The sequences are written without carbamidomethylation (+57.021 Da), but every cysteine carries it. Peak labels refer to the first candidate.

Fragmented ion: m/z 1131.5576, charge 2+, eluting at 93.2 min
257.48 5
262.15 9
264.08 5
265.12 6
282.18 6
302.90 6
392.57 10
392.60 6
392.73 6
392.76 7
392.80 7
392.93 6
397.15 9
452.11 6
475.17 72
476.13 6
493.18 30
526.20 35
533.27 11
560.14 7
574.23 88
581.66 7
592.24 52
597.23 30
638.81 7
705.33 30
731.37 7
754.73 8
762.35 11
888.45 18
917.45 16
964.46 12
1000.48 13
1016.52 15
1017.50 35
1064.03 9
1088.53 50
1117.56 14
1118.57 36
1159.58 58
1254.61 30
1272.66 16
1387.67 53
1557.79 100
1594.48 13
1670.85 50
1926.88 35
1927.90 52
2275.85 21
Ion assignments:
y2: 262.15
internal YT: 265.12
b4-18: 475.17
b4: 493.18
y5: 533.27
b5-18: 574.23
b5: 592.24
b6: 705.33
b7: 762.35
y8: 888.45
y9-17: 1000.48
y9: 1017.50
y10: 1088.53
y11: 1159.58
y12: 1272.66
y13: 1387.67
y15: 1557.79
y16: 1670.85
Interpretation: MN[Ammonia-loss]YTVIGLDIAAENLQAAESR (prob. 70%)

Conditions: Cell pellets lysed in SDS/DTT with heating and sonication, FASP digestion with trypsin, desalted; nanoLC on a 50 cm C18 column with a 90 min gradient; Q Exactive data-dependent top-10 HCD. The enzyme used for digestion was trypsin. Data acquired on Q Exactive.